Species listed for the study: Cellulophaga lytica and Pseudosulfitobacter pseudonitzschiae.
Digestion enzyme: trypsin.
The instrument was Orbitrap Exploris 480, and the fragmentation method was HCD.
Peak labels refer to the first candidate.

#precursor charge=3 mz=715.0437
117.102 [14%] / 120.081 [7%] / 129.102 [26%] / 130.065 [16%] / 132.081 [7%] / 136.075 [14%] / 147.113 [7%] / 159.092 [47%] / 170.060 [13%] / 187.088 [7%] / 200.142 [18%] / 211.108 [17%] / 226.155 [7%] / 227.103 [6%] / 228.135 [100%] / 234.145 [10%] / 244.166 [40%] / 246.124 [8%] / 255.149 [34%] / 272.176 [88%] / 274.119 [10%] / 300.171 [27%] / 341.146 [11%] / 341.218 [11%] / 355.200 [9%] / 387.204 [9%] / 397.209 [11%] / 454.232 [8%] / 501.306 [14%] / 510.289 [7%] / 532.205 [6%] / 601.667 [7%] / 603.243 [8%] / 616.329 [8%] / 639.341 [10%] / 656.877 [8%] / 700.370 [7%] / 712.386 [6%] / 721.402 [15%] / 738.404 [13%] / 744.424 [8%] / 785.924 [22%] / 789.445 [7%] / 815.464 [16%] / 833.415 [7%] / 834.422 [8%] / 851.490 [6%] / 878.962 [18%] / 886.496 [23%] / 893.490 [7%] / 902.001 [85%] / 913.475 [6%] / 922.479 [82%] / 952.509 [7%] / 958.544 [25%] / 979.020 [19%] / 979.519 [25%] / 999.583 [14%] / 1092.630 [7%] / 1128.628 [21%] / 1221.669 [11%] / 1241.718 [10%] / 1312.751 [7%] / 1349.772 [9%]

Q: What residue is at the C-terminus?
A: It is lysine (K).

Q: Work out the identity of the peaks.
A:
* 147.113 = y1 +K
* 244.166 = y2 +P
* 501.306 = y4 +KE
* 616.329 = y5 +D
* 744.424 = y6 +K
* 815.464 = y7 +A
* 886.496 = y8 +A
* 999.583 = y9 +L
* 1128.628 = y10 +E
* 1241.718 = y11 +I
* 1312.751 = y12 +A
* 656.877 = y12++
* 721.402 = y13++ +E
* 785.924 = y14++ +E
* 878.962 = y15++ +W
* 922.479 = y16++ +S
* 979.020 = y17++ +L
* 300.171 = b2 +WL
* 387.204 = b3 +S
* 129.102 = y1-H2O
* 226.155 = y2-H2O
* 355.200 = y3-H2O
* 913.475 = y16-H2O++
* 272.176 = a2
* 227.103 = int. EP
* 246.124 = int. SW-CO
* 274.119 = int. SW
* 532.205 = int. SWEE
* 159.092 = imm. W
* 979.519 = y17++ iso1

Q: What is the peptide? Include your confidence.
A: WLSWEEAIELAAKDKEPK
Confidence: firm
Probably mixed in: VQIPENIKEQLIVELYSK, charge 3, m/z 715.07; its peaks: b2 228.135, y2 234.145, b3 341.218, y3 397.209, y5 639.341, y6 738.404, y7 851.490, y9 1092.630, y10 1221.669, y11 1349.772